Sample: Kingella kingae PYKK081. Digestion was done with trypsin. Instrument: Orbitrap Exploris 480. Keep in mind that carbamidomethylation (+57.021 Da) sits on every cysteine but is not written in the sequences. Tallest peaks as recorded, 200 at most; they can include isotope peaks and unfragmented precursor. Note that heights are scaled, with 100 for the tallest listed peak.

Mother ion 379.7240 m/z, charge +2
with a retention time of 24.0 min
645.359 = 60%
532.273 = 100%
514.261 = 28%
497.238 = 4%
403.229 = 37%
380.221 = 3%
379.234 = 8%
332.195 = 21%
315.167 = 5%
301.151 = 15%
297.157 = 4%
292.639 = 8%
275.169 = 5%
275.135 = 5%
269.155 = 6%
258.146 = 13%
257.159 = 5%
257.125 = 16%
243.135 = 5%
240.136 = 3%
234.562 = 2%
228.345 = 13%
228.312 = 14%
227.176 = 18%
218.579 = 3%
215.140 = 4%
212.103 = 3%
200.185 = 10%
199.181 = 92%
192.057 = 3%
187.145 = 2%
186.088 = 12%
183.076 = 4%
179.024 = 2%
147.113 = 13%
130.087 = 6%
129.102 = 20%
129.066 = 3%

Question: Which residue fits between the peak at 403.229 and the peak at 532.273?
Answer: Gap of 129.044 observed, consistent with residue mass 129.043 for glutamate (E).

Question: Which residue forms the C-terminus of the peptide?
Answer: That is lysine (K).

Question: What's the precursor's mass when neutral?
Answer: 757.433 Da; that is (m/z − 1.00728) times 2.

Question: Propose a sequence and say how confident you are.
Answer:
- LLEAGQK (99%)

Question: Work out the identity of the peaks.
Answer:
129.066  internal-AG
129.102  y1-H2O
130.087  y1-NH3
147.113  y1
186.088  internal-GQ
199.181  a2
200.185  a2 M+1
215.140  internal-LE-CO
227.176  b2
243.135  internal-LE
257.125  internal-AGQ
257.159  y2-H2O
258.146  y2-NH3
275.169  y2
315.167  y3-NH3
332.195  y3
403.229  y4
514.261  y5-H2O
532.273  y5
645.359  y6

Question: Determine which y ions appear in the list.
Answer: y1, y2, y3, y4, y5 and y6.